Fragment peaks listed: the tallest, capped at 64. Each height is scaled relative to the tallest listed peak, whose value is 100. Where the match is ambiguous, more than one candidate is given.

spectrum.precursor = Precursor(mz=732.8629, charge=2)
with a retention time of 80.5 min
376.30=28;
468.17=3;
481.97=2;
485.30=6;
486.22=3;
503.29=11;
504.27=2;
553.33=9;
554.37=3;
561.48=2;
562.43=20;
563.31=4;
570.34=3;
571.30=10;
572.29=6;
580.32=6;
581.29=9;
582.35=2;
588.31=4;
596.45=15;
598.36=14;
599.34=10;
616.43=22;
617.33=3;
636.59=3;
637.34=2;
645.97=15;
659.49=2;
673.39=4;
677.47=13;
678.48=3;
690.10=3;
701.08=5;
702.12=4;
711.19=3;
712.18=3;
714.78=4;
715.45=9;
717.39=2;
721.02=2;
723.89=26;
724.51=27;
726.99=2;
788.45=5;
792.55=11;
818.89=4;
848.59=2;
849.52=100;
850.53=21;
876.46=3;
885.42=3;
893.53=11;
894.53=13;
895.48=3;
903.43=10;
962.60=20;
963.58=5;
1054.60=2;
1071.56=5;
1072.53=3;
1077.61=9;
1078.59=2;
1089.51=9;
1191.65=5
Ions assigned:
376.30: y(1)+ +K(+229.16)
562.43: y(2)+ +W
677.47: y(3)+ +D
792.55: y(4)+ +D
849.52: y(5)+ +G
962.60: y(6)+ +I
481.97: y(6)++
1077.61: y(7)+ +D
1191.65: y(8)+ +N
596.45: y(8)++
645.97: y(9)++ +V
503.29: b(5)+
616.43: b(6)+ +I
673.39: b(7)+ +G
788.45: b(8)+ +D
903.43: b(9)+ +D
1089.51: b(10)+ +W
659.49: y(3)-H2O+
485.30: b(5)-H2O+
598.36: b(6)-H2O+
885.42: b(9)-H2O+
1071.56: b(10)-H2O+
723.89: p-H2O++
504.27: b(5)+ M+1
563.31: y(2)+ M+1
617.33: b(6)+ M+1
678.48: y(3)+ M+1
850.53: y(5)+ M+1
963.58: y(6)+ M+1
1078.59: y(7)+ M+1
What it could be:
1. SSVNDIGDDWK(+229.16) - 99%
Calculated mass: 1463.7095 Da; Mass error: +1.2 ppm; Measured neutral mass: 1463.711 Da

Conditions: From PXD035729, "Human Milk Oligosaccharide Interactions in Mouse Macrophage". Sampled organism(s): Mus musculus. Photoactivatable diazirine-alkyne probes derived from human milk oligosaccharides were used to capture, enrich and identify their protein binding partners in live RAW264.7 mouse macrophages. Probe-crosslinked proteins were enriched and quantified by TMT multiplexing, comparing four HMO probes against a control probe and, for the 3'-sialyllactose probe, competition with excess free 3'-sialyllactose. Experimental condition: strain: RAW 264.7; material: macrophage cells; extract: streptavidin enrichment of probe-crosslinked proteins. The peptides result from digestion with trypsin. Which fragmentation method? CID. Expect fragment mass errors of up to 0.5 m/z.